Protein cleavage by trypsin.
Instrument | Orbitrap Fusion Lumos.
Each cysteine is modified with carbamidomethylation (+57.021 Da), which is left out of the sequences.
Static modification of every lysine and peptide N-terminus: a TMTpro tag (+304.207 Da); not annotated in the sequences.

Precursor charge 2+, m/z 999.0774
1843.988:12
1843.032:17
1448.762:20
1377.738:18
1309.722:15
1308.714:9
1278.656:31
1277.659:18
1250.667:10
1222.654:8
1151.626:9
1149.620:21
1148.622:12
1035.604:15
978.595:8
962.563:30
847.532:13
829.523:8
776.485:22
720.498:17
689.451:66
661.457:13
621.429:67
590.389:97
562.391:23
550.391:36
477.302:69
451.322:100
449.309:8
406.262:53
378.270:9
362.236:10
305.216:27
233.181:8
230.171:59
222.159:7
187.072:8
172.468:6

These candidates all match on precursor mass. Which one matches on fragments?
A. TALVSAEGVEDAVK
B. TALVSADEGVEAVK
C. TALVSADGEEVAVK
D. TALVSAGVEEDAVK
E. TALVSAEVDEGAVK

Answer: C

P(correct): 0.99
Peak annotations:
187.072	internal AD
305.216	whole tag
378.270	a1
406.262	b1
449.309	a2
451.322	y1
477.302	b2
550.391	y2
562.391	a3
590.389	b3
621.429	y3
661.457	a4
689.451	b4
720.498	y4
776.485	b5
829.523	b6-H2O
847.532	b6
962.563	b7
978.595	y6
1035.604	y7
1148.622	b9
1277.659	b10
1308.714	y10